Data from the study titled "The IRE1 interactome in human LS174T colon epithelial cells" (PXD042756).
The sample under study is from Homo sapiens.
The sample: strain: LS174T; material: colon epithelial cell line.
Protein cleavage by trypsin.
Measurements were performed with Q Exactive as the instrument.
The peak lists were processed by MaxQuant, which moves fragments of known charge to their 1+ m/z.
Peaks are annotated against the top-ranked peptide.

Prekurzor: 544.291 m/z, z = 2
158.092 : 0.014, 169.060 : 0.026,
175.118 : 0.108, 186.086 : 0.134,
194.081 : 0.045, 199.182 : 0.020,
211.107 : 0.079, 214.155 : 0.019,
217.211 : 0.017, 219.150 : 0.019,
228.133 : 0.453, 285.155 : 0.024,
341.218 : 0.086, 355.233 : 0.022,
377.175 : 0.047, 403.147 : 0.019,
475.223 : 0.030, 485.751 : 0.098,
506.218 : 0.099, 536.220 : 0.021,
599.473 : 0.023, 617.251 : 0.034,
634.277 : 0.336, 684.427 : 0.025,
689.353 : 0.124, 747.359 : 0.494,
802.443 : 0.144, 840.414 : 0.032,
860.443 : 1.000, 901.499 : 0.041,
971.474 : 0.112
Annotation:
ion	m/z
y1 +R	175.118
y3 +SD	377.175
y4 +E	506.218
y5 +Q	634.277
y6 +L	747.359
y7 +L	860.443
b2 +VQ	228.133
b3 +L	341.218
y1-NH3	158.092
y5-NH3	617.251
y8-NH3	971.474
y8-H2O²⁺	485.751
b2-NH3	211.107
int QLL	355.233
Possible peptides:
  VQLLQESDR 0.99
Molecular formula: C45H78N14O17
Calculated monoisotopic mass: 1086.5669 Da
Bond coverage: 6 of 8
Protein match: Serine/threonine-protein kinase/endoribonuclease IRE2 (ERN2, Q76MJ5)
Protein positions: 562-570
Taxon: Homo sapiens
Neutral mass: 1086.567 Da
Residues the ladder does not order: V1-Q2, S7-D8